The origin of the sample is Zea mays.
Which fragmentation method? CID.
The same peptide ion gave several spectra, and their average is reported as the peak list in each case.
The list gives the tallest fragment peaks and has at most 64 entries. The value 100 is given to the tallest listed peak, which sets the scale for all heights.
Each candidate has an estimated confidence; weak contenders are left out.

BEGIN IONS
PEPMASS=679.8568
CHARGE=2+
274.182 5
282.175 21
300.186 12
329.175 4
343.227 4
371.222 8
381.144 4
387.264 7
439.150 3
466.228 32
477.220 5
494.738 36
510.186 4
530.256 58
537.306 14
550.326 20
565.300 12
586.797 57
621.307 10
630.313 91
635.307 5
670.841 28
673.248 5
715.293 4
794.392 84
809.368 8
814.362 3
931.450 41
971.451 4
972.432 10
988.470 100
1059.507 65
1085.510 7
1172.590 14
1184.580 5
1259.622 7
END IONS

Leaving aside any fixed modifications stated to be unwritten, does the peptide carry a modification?
None.

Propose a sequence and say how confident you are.
VSLAGHDEYIVR
Confidence in the match: high

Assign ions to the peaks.
274.182 = y2 +VR; 387.264 = y3 +I; 550.326 = y4 +Y; 794.392 = y6 +DE; 931.450 = y7 +H; 466.228 = y7++; 988.470 = y8 +G; 494.738 = y8++; 1059.507 = y9 +A; 530.256 = y9++; 1172.590 = y10 +L; 586.797 = y10++; 1259.622 = y11 +S; 630.313 = y11++; 300.186 = b3 +VSL; 371.222 = b4 +A; 565.300 = b6 +GH; 809.368 = b8 +DE; 972.432 = b9 +Y; 1085.510 = b10 +I; 1184.580 = b11 +V; 971.451 = y8-NH3; 621.307 = y11-H2O++; 282.175 = b3-H2O; 343.227 = a4; 537.306 = a6; 670.841 = precursor-H2O++; 329.175 = internal SLAG; 381.144 = internal AGHD; 439.150 = internal GHDE